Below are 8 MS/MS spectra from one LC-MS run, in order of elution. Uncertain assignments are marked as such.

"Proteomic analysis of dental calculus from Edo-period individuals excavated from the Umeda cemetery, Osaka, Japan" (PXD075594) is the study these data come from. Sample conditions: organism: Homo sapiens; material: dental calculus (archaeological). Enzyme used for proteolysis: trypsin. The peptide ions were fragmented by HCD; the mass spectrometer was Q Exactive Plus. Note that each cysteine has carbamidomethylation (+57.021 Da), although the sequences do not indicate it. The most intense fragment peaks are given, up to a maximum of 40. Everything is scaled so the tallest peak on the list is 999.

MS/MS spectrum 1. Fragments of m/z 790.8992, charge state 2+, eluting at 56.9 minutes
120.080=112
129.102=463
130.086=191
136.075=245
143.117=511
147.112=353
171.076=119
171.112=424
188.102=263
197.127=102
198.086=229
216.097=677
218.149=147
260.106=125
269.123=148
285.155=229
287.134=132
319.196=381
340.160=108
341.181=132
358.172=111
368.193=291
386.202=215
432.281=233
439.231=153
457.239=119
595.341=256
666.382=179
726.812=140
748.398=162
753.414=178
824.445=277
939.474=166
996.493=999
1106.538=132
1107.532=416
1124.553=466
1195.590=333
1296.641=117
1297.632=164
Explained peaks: no assignments
Proposed peptide: no peptide assigned
Precursor neutral mass: 1579.784 Da

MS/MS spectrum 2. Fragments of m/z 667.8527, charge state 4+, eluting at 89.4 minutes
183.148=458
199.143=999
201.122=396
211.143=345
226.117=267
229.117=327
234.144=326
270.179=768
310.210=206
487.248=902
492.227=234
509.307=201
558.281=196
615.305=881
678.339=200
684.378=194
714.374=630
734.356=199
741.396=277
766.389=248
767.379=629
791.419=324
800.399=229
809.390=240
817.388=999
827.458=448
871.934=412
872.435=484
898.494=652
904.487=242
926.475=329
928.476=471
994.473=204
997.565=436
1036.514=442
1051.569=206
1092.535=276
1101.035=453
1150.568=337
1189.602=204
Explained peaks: {"y2 +SK": 234.144, "y4 +EQ(deam)": 492.227, "y18²⁺": 1036.514, "y19²⁺ +E": 1101.035, "y19³⁺": 734.356, "y20²⁺ +V": 1150.568, "y20³⁺": 767.379, "y21³⁺ +V": 800.399, "b2 +VV": 199.143, "b3 +A": 270.179, "y11-NH3²⁺": 615.305}
Proposed peptide: VVAVVETELPDRNAPFKPVDEQ(deam)SK (favoured); or VVAVVETELPDRN(deam)APFKPVDEQSK (outside chance)
Precursor neutral mass: 2667.382 Da

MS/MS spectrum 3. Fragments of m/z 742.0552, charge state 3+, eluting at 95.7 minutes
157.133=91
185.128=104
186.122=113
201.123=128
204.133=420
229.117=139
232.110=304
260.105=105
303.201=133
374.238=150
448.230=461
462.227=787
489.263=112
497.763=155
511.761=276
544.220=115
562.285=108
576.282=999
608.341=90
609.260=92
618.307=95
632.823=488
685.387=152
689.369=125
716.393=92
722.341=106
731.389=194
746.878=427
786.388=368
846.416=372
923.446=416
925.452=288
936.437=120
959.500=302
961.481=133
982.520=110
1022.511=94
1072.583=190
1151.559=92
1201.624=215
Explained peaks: {"y2 +GK": 204.133, "y3 +V": 303.201, "y4 +A": 374.238, "y5 +D": 489.263, "y6 +E": 618.307, "y7 +L": 731.389, "y8 +D": 846.416, "y9 +I": 959.500, "y10 +L": 1072.583, "y11 +E": 1201.624, "y18²⁺": 982.520, "b2 +CV": 260.105, "b7": 786.388, "b8 +H": 923.446, "b8²⁺": 462.227, "b9 +V": 1022.511, "b9²⁺": 511.761, "b10 +E": 1151.559, "b10²⁺": 576.282, "b11²⁺ +L": 632.823, "b12²⁺ +I": 689.369, "b13²⁺ +D": 746.878, "b16²⁺ +LED": 925.452, "y2-H2O": 186.122, "a2": 232.110, "internal AL-CO": 157.133, "internal AL": 185.128, "internal VE-CO": 201.123, "internal VE": 229.117}
Proposed peptide: CVALRGEHVELIDLEDAVGK via the M+1 peak (secure)
Monoisotopic mass: 2222.1365 Da; Bond coverage: 13 of 19; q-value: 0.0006; Precursor neutral mass: 2223.144 Da (M+1 peak)

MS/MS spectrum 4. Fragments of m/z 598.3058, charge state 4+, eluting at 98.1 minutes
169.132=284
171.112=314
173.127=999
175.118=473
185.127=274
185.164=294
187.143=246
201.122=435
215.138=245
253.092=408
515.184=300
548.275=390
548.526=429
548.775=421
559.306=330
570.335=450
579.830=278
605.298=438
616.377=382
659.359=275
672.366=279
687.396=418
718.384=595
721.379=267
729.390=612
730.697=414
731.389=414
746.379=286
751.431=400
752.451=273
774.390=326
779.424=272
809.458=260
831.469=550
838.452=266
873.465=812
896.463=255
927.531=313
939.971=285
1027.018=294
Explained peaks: {"y6": 687.396, "y7 +W": 873.465, "y14²⁺": 838.452, "y14³⁺": 559.306, "y17²⁺ +N(deam)FD": 1027.018, "y18³⁺ +H": 730.697, "y18⁴⁺": 548.275, "b2 +SL": 201.122, "a2": 173.127, "internal HN(deam)FD": 515.184, "y18⁴⁺ 13C": 548.526, "y18⁴⁺ 13C2": 548.775}
Proposed peptide: SLHN(deam)FDIGRETFVWGRPMVK (outside chance)
Precursor neutral mass: 2389.194 Da

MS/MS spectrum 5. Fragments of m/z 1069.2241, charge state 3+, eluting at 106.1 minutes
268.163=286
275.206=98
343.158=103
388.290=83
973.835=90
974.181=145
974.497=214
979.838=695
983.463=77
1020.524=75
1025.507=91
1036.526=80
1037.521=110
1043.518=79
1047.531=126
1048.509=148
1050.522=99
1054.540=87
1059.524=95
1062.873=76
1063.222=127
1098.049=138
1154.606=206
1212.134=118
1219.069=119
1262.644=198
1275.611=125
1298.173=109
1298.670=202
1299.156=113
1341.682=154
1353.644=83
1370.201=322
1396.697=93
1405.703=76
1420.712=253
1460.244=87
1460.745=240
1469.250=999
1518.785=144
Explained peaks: {"y2 +KK": 275.206, "y3 +L": 388.290, "y20²⁺": 1154.606, "y21²⁺ +D": 1212.134, "y22²⁺ +T": 1262.644, "y23²⁺ +A": 1298.173, "y24²⁺ +S": 1341.682, "y25²⁺ +G": 1370.201, "y26²⁺ +T": 1420.712, "y27²⁺ +P": 1469.250, "y27³⁺": 979.838, "y28²⁺ +V": 1518.785, "b3 +APV": 268.163, "y27-H2O²⁺": 1460.244, "y27-NH3²⁺": 1460.745, "b21-H2O²⁺": 1043.518, "precursor-H2O³⁺": 1062.873, "precursor-NH3³⁺": 1063.222, "internal EVN": 343.158, "y23²⁺ 13C": 1298.670}
Proposed peptide: APVPTGSATDLTFTASRETTVEEVNEILKK via the M+1 peak (probable)
Monoisotopic mass: 3203.6562 Da; Bond coverage: 11 of 29; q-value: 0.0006; Precursor neutral mass: 3204.650 Da (M+1 peak)

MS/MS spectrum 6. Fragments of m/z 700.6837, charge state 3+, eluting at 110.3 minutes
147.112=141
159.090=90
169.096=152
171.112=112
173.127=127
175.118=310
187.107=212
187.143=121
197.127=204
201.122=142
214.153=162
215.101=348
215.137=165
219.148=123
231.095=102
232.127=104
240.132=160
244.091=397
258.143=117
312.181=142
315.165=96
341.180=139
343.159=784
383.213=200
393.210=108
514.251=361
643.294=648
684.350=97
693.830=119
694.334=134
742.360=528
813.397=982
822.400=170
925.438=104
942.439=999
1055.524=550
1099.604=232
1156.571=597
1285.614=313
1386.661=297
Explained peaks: {"y1 +R": 175.118, "y3 +AH": 383.213, "y4 +M": 514.251, "y5 +E": 643.294, "y6 +V": 742.360, "y7 +A": 813.397, "y8 +E": 942.439, "y9 +L": 1055.524, "y10 +T": 1156.571, "y11 +E": 1285.614, "y12 +T": 1386.661, "y12²⁺": 693.830, "y15²⁺ +GSL": 822.400, "b2 +VN(deam)": 215.101, "b3 +Q": 343.159, "a2": 187.107, "a3": 315.165, "internal IG": 171.112, "internal SL-CO": 173.127, "internal LT-CO": 187.143, "internal LT-H2O": 197.127, "internal SL": 201.122, "internal LT": 215.137, "internal TE": 231.095, "internal IGS-H2O": 240.132, "internal N(deam)Q": 244.091, "internal IGS": 258.143, "y12²⁺ 13C": 694.334}
Proposed peptide: VN(deam)QIGSLTETLEAVEMAHR via the M+1 peak (probable)
Monoisotopic mass: 2098.0365 Da; Bond coverage: 14 of 18; Precursor neutral mass: 2099.029 Da (M+1 peak)

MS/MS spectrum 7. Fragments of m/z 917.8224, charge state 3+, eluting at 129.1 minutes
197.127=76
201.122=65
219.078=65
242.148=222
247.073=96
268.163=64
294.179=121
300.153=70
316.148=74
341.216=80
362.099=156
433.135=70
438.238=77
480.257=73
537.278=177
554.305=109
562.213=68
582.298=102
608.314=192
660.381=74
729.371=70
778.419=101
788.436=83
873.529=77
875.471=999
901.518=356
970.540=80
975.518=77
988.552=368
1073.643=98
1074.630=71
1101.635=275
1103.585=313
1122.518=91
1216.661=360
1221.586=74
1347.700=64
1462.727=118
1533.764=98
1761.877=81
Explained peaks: {"y2 +FK": 294.179, "y3 +W": 480.257, "y4 +G": 537.278, "y5 +A": 608.314, "y7 +GI": 778.419, "y8 +P": 875.471, "y8²⁺": 438.238, "y10 +DL": 1103.585, "b3 +AAV": 242.148, "b4 +V": 341.216, "b6 +YR": 660.381, "b7 +Q": 788.436, "b8 +L": 901.518, "b9 +S": 988.552, "b10 +I": 1101.635, "b11 +D": 1216.661, "b12 +M": 1347.700, "b13 +D": 1462.727, "b14 +A": 1533.764, "b16 +LD": 1761.877, "b9-H2O": 970.540, "a8": 873.529, "a10": 1073.643, "internal LS": 201.122, "internal DM-CO": 219.078, "internal DM": 247.073, "internal LPG": 268.163, "internal DAL": 300.153, "internal SID": 316.148, "internal DMD": 362.099, "internal DMDA": 433.135, "internal PGIAGW": 582.298}
Proposed peptide: AAVVYRQLSIDMDALDLPGIAGWFK via the M+2 peak (secure)
Monoisotopic mass: 2748.4309 Da; Bond coverage: 19 of 24; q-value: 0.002; Precursor neutral mass: 2750.445 Da (M+2 peak)

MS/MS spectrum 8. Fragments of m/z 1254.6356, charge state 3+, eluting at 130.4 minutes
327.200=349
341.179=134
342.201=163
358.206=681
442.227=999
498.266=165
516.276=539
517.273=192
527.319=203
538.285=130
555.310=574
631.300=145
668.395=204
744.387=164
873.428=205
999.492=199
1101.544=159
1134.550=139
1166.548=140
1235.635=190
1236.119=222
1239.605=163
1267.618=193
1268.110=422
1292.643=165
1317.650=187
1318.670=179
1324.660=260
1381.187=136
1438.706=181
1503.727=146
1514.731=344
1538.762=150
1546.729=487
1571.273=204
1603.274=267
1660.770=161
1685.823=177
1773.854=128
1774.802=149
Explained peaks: {"y3 +PNK": 358.206, "y5 +GT": 516.276, "y6 +D": 631.300, "y7 +L": 744.387, "y8 +E": 873.428, "y12": 1317.650, "y20²⁺": 1101.544, "y22²⁺ +FE": 1239.605, "y23²⁺ +G": 1268.110, "y24²⁺ +L": 1324.660, "y25²⁺ +I": 1381.187, "y26²⁺ +D": 1438.706, "y28²⁺ +SE": 1546.729, "y29²⁺ +I": 1603.274, "y32²⁺ +LDI": 1773.854, "b3 +NVL": 327.200, "b4 +D": 442.227, "b5 +I": 555.310, "b6 +I": 668.395, "b9 +SED": 999.492, "y3-NH3": 341.179, "y5-H2O": 498.266, "y14-NH3": 1514.731, "y24-CH4SO²⁺": 1292.643, "y29-CH4SO²⁺": 1571.273, "b5-NH3": 538.285, "a5": 527.319, "internal LDI": 342.201}
Proposed peptide: NVLDIISEDILGFEAN(deam)EQRAVDLAM(ox)IELDGTPNK via the M+2 peak (favoured); or NVLDIISEDILGFEANEQ(deam)RAVDLAM(ox)IELDGTPNK via the M+2 peak (outside chance)
Precursor neutral mass: 3760.885 Da (M+2 peak)